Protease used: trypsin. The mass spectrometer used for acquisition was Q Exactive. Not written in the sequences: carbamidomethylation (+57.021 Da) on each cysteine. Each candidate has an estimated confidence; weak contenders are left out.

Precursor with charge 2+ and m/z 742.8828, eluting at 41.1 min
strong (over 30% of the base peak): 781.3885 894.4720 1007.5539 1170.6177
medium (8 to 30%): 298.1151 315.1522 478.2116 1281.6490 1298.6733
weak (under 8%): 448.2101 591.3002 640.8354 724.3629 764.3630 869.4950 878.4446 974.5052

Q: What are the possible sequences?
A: WQYLIGYLGSER
Certainty: 0.99

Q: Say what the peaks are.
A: y4 (448.21), y6 (724.36), y7 (781.39), y8 (894.47), y9 (1007.55), y10 (1170.62), y11 (1298.67), b3 (478.21), b4 (591.30), y7-NH3 (764.36), y11-NH3 (1281.65), y11-H2O^2 (640.84), b2-NH3 (298.12)